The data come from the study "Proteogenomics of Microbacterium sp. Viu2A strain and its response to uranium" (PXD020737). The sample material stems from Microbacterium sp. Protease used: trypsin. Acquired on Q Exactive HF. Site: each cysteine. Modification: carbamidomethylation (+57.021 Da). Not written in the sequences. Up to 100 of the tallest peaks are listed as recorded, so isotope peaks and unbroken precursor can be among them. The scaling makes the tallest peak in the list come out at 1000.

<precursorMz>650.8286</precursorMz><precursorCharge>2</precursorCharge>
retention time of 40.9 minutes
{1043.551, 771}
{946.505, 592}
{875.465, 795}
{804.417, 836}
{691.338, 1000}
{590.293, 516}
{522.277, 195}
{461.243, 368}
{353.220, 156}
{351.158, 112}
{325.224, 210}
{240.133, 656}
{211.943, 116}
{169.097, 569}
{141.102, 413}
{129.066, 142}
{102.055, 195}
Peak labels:
- 102.055: E immonium
- 129.066: b2
- 141.102: internal PA-CO
- 169.097: internal PA
- 240.133: internal PAA
- 353.220: internal PAAL
- 461.243: y4
- 522.277: y10^2
- 590.293: y5
- 691.338: y6
- 804.417: y7
- 875.465: y8
- 946.505: y9
- 1043.551: y10
Rank 1: AGEPAALTEATNR
Certainty: near certain
Mods: none; Molecular formula: C53H89N17O21; Theoretical neutral mass: 1299.6419 Da; Error: +0.6 ppm; Share of listed intensity explained: 94%; Bond coverage: 8 of 12; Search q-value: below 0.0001; Observed mass: 1299.643 Da